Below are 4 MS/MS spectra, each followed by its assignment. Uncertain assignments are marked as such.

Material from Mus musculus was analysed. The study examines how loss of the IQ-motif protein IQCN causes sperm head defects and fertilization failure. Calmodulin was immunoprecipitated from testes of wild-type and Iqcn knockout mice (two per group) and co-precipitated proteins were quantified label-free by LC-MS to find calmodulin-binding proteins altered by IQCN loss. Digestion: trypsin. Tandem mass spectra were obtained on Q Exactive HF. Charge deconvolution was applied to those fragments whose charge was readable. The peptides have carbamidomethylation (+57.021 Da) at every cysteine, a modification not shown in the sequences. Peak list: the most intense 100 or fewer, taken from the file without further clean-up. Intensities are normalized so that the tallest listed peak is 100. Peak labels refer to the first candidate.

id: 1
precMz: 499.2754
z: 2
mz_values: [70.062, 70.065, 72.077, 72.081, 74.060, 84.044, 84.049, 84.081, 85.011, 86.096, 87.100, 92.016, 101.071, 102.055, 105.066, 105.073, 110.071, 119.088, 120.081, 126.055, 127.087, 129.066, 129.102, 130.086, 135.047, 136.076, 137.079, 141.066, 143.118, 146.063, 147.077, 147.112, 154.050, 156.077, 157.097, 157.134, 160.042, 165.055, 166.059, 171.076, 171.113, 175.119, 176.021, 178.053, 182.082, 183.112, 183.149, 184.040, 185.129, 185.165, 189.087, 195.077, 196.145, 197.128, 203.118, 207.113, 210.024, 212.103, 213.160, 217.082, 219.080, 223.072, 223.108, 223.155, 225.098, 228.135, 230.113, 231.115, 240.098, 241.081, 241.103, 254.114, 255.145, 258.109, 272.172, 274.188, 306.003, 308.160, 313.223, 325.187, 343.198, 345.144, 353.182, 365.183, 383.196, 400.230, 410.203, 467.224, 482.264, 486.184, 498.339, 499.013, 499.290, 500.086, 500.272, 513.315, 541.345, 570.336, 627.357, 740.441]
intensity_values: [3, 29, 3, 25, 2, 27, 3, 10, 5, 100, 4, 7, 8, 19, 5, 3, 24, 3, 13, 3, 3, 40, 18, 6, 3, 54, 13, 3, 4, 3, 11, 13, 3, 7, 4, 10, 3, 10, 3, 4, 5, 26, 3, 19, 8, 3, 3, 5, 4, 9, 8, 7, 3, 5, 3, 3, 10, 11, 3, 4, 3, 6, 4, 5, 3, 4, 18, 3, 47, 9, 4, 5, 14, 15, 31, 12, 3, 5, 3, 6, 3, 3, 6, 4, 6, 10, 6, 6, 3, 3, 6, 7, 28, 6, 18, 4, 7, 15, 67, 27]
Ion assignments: 70.07 P immonium | 84.04 E-H2O immonium | 86.10 L/I immonium | 87.10 L/I immonium isotope | 101.07 Q immonium | 102.06 a1 | 143.12 int LG-CO | 171.11 int LG | 175.12 y1 | 228.14 int LGG | 230.11 a2 | 231.12 a2 isotope | 240.10 b2-H2O | 241.08 b2-NH3 | 241.10 b2-H2O isotope | 255.15 y2-NH3 | 258.11 b2 | 272.17 y2 | 343.20 a3 | 353.18 b3-H2O | 400.23 y3 | 410.20 b4-H2O | 467.22 b5-H2O | 513.32 y4 | 570.34 y5 | 627.36 y6 | 740.44 y7
Putative peptide: EQLGGLQPR
How sure: very strong, 99%
Other contenders: none close

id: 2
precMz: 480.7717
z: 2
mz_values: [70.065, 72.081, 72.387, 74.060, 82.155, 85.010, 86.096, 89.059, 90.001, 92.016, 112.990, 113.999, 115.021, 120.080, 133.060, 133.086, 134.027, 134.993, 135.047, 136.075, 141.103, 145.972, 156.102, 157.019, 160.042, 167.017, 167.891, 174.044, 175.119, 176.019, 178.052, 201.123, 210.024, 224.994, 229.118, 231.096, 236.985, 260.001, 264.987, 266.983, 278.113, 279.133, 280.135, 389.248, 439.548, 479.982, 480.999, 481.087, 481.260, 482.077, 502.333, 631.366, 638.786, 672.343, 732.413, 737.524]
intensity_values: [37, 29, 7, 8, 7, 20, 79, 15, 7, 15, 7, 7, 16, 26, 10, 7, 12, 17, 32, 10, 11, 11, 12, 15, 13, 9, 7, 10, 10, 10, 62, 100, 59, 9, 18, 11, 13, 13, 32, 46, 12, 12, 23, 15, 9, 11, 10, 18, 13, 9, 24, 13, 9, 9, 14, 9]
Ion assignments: 74.06 T immonium | 86.10 L/I immonium | 175.12 y1 | 201.12 a2 | 229.12 b2 | 389.25 y3 | 502.33 y4 | 631.37 y5 | 732.41 y6
Putative peptide: DITELLTR
How sure: moderate, 80%
Other contenders: none close

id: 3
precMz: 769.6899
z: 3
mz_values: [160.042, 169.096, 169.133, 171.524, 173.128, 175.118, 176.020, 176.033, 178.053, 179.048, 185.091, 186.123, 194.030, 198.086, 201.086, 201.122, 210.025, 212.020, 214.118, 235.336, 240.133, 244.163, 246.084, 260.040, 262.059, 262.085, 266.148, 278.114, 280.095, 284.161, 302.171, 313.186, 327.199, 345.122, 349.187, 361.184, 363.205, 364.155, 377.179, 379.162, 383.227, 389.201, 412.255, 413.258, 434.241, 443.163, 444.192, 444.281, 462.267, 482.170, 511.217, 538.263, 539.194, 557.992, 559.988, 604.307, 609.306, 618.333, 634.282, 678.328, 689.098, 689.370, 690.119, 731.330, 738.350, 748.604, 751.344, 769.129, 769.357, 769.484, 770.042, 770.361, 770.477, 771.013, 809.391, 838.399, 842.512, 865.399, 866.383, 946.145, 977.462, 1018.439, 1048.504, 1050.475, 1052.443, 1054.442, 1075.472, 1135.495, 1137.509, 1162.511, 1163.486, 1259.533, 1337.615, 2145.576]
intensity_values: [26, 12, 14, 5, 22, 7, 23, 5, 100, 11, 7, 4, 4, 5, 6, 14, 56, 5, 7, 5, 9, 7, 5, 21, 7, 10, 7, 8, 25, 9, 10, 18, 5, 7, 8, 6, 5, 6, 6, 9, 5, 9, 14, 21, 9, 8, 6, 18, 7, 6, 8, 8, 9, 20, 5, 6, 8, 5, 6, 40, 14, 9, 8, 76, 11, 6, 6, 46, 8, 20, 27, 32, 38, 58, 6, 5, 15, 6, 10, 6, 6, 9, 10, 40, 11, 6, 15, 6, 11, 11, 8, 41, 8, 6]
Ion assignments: 169.10 b2 | 175.12 y1 | 240.13 b3 | 266.15 int APP | 361.18 y3 | 434.24 b5 | 538.26 int PPPM[+15.9949]V | 609.31 int PPPM[+15.9949]VA | 634.28 y6 | 678.33 b7 | 731.33 y7 | 977.46 b10 | 1018.44 y10 | 1048.50 b11 | 1075.47 y11 | 1162.51 y12 | 1259.53 y13
Putative peptide: PAAPPPM[+15.9949]VAEAPSGGTEPGSEGER
How sure: moderate, 70%
Other contenders: PAAPPP[+15.9949]MVAEAPSGGTEPGSEGER [very weak, 15%]; PAAPP[+15.9949]PMVAEAPSGGTEPGSEGER [very weak, 5%]; PAAP[+15.9949]PPMVAEAPSGGTEPGSEGER [very weak, 5%]

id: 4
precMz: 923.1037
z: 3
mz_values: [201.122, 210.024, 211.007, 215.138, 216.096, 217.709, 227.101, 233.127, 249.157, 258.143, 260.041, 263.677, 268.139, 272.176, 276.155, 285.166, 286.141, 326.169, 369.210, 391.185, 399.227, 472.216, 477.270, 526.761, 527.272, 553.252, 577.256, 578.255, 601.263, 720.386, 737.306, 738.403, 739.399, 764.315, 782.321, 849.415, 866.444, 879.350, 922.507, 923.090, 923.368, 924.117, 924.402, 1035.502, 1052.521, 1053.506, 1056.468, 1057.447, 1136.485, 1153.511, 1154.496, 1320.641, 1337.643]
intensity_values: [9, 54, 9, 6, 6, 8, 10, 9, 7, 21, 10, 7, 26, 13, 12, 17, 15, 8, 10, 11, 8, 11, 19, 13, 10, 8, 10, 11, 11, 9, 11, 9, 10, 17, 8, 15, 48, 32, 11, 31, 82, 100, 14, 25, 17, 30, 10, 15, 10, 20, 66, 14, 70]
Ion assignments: 216.10 int TN | 258.14 y2-H2O | 268.14 b2-NH3 | 276.16 y2 | 285.17 b2 | 286.14 int IGD | 369.21 b7++ | 391.19 y3 | 472.22 int WIGD | 526.76 b9++ | 720.39 b7-NH3 | 849.42 b8-NH3 | 866.44 b8 | 1035.50 b9-NH3 | 1052.52 b9 | 1057.45 y10 | 1136.49 y11-H2O | 1154.50 y11 | 1320.64 b12-NH3 | 1337.64 b12
Putative peptide: QRPGQGLEWIGDIYPGSGSTNYN[+0.9840]EK
How sure: weak, 60%
Other contenders: QRPGQGLEWIGDIYPGSGSTN[+0.9840]YNEK [very weak, 25%]